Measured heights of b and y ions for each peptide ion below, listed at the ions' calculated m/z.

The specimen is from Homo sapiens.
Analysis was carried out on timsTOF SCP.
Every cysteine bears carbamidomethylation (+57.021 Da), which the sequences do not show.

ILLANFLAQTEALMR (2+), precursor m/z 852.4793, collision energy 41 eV
[525.340,100] <b5>, [419.243,99] <y3>, [720.371,78] <y6>, [619.323,62] <y5>, [340.259,56] <b3>,
[1293.662,52] <y11>, [919.467,50] <y8>, [672.408,43] <b6>, [1179.619,41] <y10>, [490.281,40] <y4>,
[1364.699,38] <y12>, [785.492,33] <b7>, [848.429,30] <y7>, [1032.551,29] <y9>, [227.175,25] <b2>,
[411.297,18] <b4>, [984.588,16] <b9>

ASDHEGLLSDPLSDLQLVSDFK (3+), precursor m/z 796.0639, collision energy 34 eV
[455.717,100] <b9^2+>, [896.442,99] <b17^2+>, [496.240,92] <y4>, [513.230,92] <b10^2+>, [775.870,91] <b15^2+>,
[719.328,83] <b14^2+>, [561.757,78] <b11^2+>, [681.369,71] <y12^2+>, [661.815,69] <b13^2+>, [595.309,68] <y5>,
[409.208,61] <y3>, [708.393,61] <y6>, [597.226,58] <b6>, [710.310,52] <b7>, [949.535,47] <y8>,
[836.451,46] <y7>, [1437.649,45] <b14>, [1064.562,40] <y9>, [823.394,36] <b8>, [1235.590,27] <b12>,
[1025.453,7] <b10>

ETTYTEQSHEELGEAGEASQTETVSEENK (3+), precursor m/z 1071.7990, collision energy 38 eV
[853.357,100] <b7>, [606.273,75] <y5>, [1089.459,74] <b20^2+>, [1139.983,69] <b21^2+>, [946.395,64] <b17^2+>,
[790.358,63] <y15^2+>, [519.241,61] <y4>, [806.389,60] <y7>, [853.363,60] <b15^2+>, [705.341,56] <y6>,
[390.198,48] <y3>, [1204.504,35] <b22^2+>, [935.432,30] <y8>

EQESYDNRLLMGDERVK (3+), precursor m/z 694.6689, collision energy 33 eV
[848.428,100] <y14^2+>, [417.711,90] <y7^2+>, [323.680,79] <y5^2+>, [474.253,77] <y8^2+>, [1060.582,64] <y9>,
[912.949,55] <y15^2+>, [723.380,54] <y12^2+>, [804.912,52] <y13^2+>, [703.373,50] <y6>, [258.108,49] <b2>,
[624.796,49] <b10^2+>, [834.414,45] <y7>, [531.325,43] <y4>, [402.282,39] <y3>, [947.498,38] <y8>,
[665.867,33] <y11^2+>, [474.183,32] <b4>, [387.151,5] <b3>, [1330.726,5] <y11>